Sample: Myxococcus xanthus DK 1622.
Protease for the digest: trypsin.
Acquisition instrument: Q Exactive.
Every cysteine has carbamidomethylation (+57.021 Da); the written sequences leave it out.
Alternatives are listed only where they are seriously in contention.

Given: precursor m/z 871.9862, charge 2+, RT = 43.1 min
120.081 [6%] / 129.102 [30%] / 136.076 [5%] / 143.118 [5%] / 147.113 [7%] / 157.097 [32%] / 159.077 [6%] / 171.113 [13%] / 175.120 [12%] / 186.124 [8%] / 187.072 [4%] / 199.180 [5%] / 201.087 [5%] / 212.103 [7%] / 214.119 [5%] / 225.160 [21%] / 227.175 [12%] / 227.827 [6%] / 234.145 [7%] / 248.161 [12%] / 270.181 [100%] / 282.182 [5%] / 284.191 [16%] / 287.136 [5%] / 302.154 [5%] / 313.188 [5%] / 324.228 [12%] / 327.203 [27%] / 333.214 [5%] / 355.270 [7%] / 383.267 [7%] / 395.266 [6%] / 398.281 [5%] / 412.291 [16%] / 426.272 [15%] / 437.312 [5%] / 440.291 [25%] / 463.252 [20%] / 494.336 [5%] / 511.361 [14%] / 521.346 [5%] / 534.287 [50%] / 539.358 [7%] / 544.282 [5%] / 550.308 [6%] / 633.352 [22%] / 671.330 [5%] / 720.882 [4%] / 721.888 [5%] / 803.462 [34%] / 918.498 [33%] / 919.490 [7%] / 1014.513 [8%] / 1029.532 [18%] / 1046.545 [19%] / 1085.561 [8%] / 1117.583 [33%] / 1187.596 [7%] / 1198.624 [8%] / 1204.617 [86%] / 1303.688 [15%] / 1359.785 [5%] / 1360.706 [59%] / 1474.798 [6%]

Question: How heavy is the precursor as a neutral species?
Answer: 1741.958 Da, which is the difference m/z − 1.00728 multiplied by 2.

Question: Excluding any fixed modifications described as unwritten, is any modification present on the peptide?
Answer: None.

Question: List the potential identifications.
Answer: GVLLGVSAQDGLVASQTK, probability 99%

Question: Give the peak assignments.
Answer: y1+ +K at 147.11, y2+ +T at 248.16, y4+ +SQ at 463.25, y5+ +A at 534.29, y6+ +V at 633.35, y8+ +GL at 803.46, y9+ +D at 918.50, y10+ +Q at 1046.55, y11+ +A at 1117.58, y12+ +S at 1204.62, y13+ +V at 1303.69, y14+ +G at 1360.71, b2+ +GV at 157.10, b3+ +L at 270.18, b4+ +L at 383.27, b5+ +G at 440.29, b6+ +V at 539.36, y10-NH3+ at 1029.53, y12-NH3+ at 1187.60, b6-H2O+ at 521.35, a2+ at 129.10, a4+ at 355.27, a5+ at 412.29, a6+ at 511.36, internal LG-CO at 143.12, internal SA at 159.08, internal LG at 171.11, internal LL-CO at 199.18, internal LL at 227.18, internal SAQ at 287.14

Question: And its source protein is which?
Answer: Lipoprotein (MXAN_4400, Q1D450), residues 41 to 58.

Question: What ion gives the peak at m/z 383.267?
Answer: That's b4+ at m/z 383.267, in other words the first 4 residues (GVLL), charge 1+.

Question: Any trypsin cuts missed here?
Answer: Missed cleavages: none.

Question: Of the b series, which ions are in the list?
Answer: b2, b3, b4, b5 and b6.